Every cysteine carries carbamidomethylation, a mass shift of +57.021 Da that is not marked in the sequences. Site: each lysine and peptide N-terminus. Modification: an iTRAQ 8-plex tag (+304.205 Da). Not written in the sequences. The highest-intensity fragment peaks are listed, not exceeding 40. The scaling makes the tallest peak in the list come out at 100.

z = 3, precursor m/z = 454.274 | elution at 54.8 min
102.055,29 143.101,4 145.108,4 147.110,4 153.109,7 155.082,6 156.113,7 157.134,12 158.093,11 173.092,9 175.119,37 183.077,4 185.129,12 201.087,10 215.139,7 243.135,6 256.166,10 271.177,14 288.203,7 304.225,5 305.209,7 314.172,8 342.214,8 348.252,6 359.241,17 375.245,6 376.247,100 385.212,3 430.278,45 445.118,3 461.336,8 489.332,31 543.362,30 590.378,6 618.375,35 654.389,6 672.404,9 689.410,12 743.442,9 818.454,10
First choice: ALEAELAALR (very high)
Calculated monoisotopic mass: 1359.8029 Da
Explained intensity: 92%
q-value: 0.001
Precursor neutral mass: 1359.800 Da
Order not shown by the fragments: none
Peaks accounted for:
mz,ion
102.06,immonium E
157.13,internal LA-CO
158.09,y(1)-NH3
173.09,internal EA-CO
175.12,y(1)
183.08,internal EA-H2O
185.13,internal LA
201.09,internal EA
215.14,internal LE-CO
243.14,internal LE
256.17,internal LAA
271.18,y(2)-NH3
288.20,y(2)
305.21,whole tag
314.17,internal LEA
342.21,y(3)-NH3
348.25,a(1)
359.24,y(3)
376.25,b(1)
385.21,internal AELA
430.28,y(4)
461.34,a(2)
489.33,b(2)
543.36,y(5)
590.38,a(3)
618.38,b(3)
654.39,y(6)-H2O
672.40,y(6)
689.41,b(4)
743.44,y(7)
818.45,b(5)

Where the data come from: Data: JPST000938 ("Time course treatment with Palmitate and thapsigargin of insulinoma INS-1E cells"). The analysed material came from Rattus rattus. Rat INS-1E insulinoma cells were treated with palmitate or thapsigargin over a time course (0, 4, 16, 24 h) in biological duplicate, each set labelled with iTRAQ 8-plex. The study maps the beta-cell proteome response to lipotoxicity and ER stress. Recorded for this sample: material: INS-1E insulinoma cells; strain: INS-1E. Proteolytic enzyme: trypsin. The spectra come from LTQ Orbitrap Velos, and fragmentation was by HCD.